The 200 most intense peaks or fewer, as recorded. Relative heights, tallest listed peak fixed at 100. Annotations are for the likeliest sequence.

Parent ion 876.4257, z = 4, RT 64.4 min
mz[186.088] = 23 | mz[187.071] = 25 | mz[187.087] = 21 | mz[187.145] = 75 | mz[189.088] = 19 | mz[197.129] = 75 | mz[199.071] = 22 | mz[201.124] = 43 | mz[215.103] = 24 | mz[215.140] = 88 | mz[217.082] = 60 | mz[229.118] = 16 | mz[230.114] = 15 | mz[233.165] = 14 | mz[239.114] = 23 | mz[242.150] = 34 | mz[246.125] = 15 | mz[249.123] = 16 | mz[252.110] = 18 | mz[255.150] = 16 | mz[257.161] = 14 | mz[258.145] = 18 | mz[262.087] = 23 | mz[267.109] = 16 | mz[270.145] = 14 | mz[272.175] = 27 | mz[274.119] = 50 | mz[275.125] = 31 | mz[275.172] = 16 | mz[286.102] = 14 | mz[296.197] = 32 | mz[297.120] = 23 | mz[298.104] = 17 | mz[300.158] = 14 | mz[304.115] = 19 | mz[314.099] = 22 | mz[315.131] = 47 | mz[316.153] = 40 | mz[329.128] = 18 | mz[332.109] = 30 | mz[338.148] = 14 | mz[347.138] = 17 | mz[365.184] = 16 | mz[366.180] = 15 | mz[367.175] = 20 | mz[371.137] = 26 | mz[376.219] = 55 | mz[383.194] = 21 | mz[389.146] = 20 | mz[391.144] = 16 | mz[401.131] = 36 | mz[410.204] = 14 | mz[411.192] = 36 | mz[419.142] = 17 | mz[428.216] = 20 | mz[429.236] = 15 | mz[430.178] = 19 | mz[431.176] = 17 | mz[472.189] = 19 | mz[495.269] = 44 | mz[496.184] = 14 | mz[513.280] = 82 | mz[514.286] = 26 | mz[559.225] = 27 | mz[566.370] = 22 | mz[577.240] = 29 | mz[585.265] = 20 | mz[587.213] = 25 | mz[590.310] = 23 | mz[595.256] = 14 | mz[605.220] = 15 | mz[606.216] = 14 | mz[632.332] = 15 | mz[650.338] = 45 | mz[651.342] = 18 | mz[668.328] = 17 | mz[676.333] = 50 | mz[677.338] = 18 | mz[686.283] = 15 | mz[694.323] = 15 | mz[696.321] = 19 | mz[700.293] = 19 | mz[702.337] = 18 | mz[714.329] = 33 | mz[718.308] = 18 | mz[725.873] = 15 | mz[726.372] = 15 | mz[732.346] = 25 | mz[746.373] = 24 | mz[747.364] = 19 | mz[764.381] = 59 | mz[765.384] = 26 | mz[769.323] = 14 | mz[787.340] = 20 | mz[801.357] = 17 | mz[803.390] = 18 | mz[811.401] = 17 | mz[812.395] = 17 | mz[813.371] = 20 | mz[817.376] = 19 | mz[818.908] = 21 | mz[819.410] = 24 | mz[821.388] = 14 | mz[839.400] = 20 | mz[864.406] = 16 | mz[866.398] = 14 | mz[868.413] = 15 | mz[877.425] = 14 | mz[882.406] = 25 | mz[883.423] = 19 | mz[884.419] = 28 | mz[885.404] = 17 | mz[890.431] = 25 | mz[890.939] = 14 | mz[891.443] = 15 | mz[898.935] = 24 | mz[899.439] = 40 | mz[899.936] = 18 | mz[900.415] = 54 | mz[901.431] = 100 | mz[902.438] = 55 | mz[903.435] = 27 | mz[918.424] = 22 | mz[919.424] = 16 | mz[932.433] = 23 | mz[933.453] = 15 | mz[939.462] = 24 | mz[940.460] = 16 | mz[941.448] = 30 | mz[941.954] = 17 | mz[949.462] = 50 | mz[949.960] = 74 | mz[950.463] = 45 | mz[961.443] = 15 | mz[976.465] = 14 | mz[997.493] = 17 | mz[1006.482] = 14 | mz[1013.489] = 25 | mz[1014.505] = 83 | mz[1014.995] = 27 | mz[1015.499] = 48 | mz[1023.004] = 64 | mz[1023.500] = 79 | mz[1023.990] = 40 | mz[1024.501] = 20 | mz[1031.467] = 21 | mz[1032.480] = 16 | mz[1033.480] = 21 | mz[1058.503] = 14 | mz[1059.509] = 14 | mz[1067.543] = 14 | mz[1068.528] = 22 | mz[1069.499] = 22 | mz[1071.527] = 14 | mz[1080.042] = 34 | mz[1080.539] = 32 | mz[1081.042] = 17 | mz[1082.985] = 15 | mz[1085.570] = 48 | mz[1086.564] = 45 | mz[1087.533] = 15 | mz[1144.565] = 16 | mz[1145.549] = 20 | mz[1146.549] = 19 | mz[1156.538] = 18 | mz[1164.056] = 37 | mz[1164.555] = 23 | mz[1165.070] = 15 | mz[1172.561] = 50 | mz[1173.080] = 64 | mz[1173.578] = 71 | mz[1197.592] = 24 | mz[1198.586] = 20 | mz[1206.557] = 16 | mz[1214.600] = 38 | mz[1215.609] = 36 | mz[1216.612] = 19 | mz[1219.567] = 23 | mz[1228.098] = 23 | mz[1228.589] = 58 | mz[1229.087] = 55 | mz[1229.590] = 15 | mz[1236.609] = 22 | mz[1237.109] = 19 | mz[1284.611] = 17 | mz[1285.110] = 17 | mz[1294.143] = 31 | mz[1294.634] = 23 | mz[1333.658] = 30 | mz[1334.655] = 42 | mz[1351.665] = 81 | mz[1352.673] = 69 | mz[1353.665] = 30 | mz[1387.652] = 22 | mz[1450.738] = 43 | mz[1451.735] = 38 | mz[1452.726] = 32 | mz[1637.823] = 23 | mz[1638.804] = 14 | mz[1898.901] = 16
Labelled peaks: y2 +QK = 275.172 | y3 +T = 376.219 | y4 +H = 513.280 | y5 +H = 650.338 | y6 +N = 764.381 | y7 +H = 901.431 | y8 +L = 1014.505 | y9 +A = 1085.570 | y10 +E = 1214.600 | y11 +H = 1351.665 | y11++ = 676.333 | y12 +V = 1450.738 | y12++ = 725.873 | y14++ +SV = 818.908 | y15++ +C(+57.02) = 898.935 | y16++ +T = 949.462 | y17++ +F = 1023.004 | y20++ +GEI = 1172.561 | y21++ +Q = 1236.609 | b2 +LT = 215.140 | b4 +VD = 429.236 | b7 +TDS = 732.346 | b8 +W = 918.424 | b26+++ = 997.493 | y2-H2O = 257.161 | y2-NH3 = 258.145 | y4-H2O = 495.269 | y5-H2O = 632.332 | y6-H2O = 746.373 | y6-NH3 = 747.364 | y7-H2O = 883.423 | y7-NH3 = 884.419 | y9-H2O = 1067.543 | y9-NH3 = 1068.528 | y10-NH3 = 1197.592 | y11-H2O = 1333.658 | y11-NH3 = 1334.655 | y15-NH3++ = 890.431 | y20-NH3++ = 1164.056 | y21-NH3++ = 1228.098 | y22-NH3++ = 1284.611 | b2-H2O = 197.129 | b3-H2O = 296.197 | b7-H2O = 714.329 | b8-H2O = 900.415 | b9-H2O = 1013.489 | a2 = 187.145 | internal QG = 186.088 | internal GE = 187.071 | internal DT-CO = 189.088 | internal DT-H2O = 199.071 | internal TV = 201.124 | internal VD = 215.103 | internal DT = 217.082 | internal TQ = 230.114 | internal HT = 239.114 | internal LQ = 242.150 | internal SW-CO = 246.125 | internal FT = 249.123 | internal HN = 252.110 | internal TC(+57.02) = 262.087 | internal HE = 267.109 | internal SW = 274.119 | internal HH = 275.125 | internal TDS-H2O = 286.102 | internal QGE-H2O = 297.120 | internal GEI = 300.158 | internal TDS = 304.115 | internal DTD-H2O = 314.099 | internal QGE = 315.131 | internal TVD = 316.153 | internal C(+57.02)SV-H2O = 329.128 | internal DTD = 332.109 | internal HEA = 338.148 | internal C(+57.02)SV = 347.138 | internal VHE = 366.180 | internal HTQ = 367.175 | internal DSW-H2O = 371.137 | internal DSW = 389.146 | internal DTDS = 419.142 | internal LQGE = 428.216 | internal VDTD = 431.176 | internal FTC(+57.02)S = 496.184 | y4 M+1 = 514.286 | y5 M+1 = 651.342 | y12++ M+1 = 726.372 | y6 M+1 = 765.384 | y14++ M+1 = 819.410 | y15-NH3++ M+1 = 890.939 | y15-NH3++ M+2 = 891.443 | y15++ M+1 = 899.439 | y15++ M+2 = 899.936 | y7 M+1 = 902.438 | y7 M+2 = 903.435 | b8 M+1 = 919.424 | y16++ M+1 = 949.960 | y16++ M+2 = 950.463 | y17++ M+1 = 1023.500 | y9 M+1 = 1086.564 | y20-NH3++ M+1 = 1164.555 | y10-NH3 M+1 = 1198.586 | y10 M+1 = 1215.609 | y10 M+2 = 1216.612 | y21++ M+1 = 1237.109 | y22-NH3++ M+1 = 1285.110 | y11 M+1 = 1352.673 | y11 M+2 = 1353.665 | y12 M+1 = 1451.735 | y12 M+2 = 1452.726
Top candidate: LTVDTDSWLQGEIFTC(+57.02)SVVHEALHNHHTQK
Conf.: firm
Chemical formula: C153H232N44O49S
Theoretical neutral mass: 3501.6736 Da
Precursor error: +0.0 ppm
Share of listed intensity explained: 64%
Bonds covered: 21 of 29
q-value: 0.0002
Measured neutral mass: 3501.674 Da
Order not shown by the fragments: L1-T2, V3-D4, T5-S7, G11-I13, S17-V18, Q29-K30

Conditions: enzyme=trypsin. Precursors were fragmented using HCD; instrument: Q Exactive.